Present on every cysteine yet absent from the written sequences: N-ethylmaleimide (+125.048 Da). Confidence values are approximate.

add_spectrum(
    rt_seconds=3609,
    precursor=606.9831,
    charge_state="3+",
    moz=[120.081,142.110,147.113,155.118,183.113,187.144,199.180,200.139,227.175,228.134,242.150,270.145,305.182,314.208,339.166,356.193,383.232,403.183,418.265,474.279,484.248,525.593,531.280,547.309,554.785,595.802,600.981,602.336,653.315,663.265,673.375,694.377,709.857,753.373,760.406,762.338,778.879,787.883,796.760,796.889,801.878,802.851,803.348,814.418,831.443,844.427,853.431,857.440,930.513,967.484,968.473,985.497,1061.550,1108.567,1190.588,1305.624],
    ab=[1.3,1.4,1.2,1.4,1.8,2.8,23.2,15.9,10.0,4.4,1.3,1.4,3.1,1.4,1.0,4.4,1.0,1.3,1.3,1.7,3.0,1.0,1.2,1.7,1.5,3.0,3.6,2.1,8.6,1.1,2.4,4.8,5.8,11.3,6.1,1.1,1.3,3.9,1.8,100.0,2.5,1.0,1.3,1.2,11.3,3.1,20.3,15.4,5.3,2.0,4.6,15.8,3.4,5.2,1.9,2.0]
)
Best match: ILSSLDEMVASAQGNRK - very high, 99%
Backbone bonds with an ion: 14 of 16
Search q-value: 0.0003
Observed mass: 1817.927 Da
Order taken from the database: G14-R16
Fragment ions:
| m/z | ion |
|---|---|
| 147.113 | y1 |
| 474.279 | y4 |
| 602.336 | y5 |
| 673.375 | y6 |
| 760.406 | y7 |
| 831.443 | y8 |
| 930.513 | y9 |
| 1061.550 | y10 |
| 531.280 | y10^2 |
| 1190.588 | y11 |
| 595.802 | y11^2 |
| 1305.624 | y12 |
| 653.315 | y12^2 |
| 709.857 | y13^2 |
| 753.373 | y14^2 |
| 796.889 | y15^2 |
| 853.431 | y16^2 |
| 227.175 | b2 |
| 314.208 | b3 |
| 814.418 | y8-NH3 |
| 787.883 | y15-H2O^2 |
| 844.427 | y16-H2O^2 |
| 383.232 | b4-H2O |
| 199.180 | a2 |
| 600.981 | precursor-H2O^3 |
| 403.183 | internal SSLD |
Apparently also in the isolation window: NLQYFEISAK, 2+, precursor 606.82. Ions: b2 228.134, y3 305.182, b3 356.193, y4 418.265, y5 547.309, y6 694.377, y7 857.440, y8 985.497

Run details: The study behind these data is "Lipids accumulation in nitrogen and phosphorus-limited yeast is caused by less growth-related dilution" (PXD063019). The study covers Yarrowia lipolytica and Rhodotorula toruloides. Sample details: strain: IFO0880; material: cells; method: label-free data-dependent acquisition, Orbitrap Fusion Lumos. Protein digestion was performed with trypsin. The fragmentation method was HCD.